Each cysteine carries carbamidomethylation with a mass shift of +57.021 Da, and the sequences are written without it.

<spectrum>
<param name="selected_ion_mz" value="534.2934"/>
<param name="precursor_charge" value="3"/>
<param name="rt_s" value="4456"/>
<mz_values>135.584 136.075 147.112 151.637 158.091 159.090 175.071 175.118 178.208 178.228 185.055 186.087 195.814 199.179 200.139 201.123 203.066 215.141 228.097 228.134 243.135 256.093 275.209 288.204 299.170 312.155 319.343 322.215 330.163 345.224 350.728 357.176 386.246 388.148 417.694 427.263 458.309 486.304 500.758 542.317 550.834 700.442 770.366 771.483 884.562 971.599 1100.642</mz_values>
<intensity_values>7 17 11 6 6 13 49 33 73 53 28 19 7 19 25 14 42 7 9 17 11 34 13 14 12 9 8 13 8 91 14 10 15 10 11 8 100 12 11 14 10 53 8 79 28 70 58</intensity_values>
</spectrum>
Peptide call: DSANLESLAK[GG]LGIR (confidence 0.99)
PTMs: a diglycine remnant of ubiquitin on K10
Formula: C67H117N21O24
Monoisotopic mass: 1599.8580 Da
Mass error: +0.2 ppm
Share of listed intensity explained: 76%
Species: Homo sapiens
Ions assigned:
| m/z | ion |
|---|---|
| 458.309 | y4 |
| 345.224 | y3 |
| 771.483 | y6 |
| 971.599 | y8 |
| 1100.642 | y9 |
| 700.442 | y5 |
| 175.071 | a2 |
| 203.066 | b2 |
| 256.093 | b3-H2O |
| 175.118 | y1 |
| 185.055 | b2-H2O |
| 884.562 | y7 |
| 200.139 | int NL-CO |
| 186.087 | int AN |
| 228.134 | int NL |
| 386.246 | y6++ |
| 350.728 | y5++ |
| 201.123 | int SL |
| 542.317 | y9-NH3++ |
| 288.204 | y2 |
| 486.304 | y8++ |
| 299.170 | int ANL |
| 243.135 | int LE |
| 357.176 | int NLE |
| 388.148 | b4 |
| 550.834 | y9++ |
| 312.155 | int LES-H2O |
| 427.263 | int LAK[GG] |
| 330.163 | int LES |
| 215.141 | int LE-CO |
| 158.091 | y1-NH3 |

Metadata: Organism of origin: Homo sapiens. Conditions of this sample: strain: HEK293T; material: cells; genotype: mysterin RING finger and ATPase mutant (H4014N/K2426A/K2775A) overexpression; extract: K-ε-GG ubiquitin remnant peptide enrichment. The protease here was trypsin. Acquired on Orbitrap Fusion Lumos with HCD.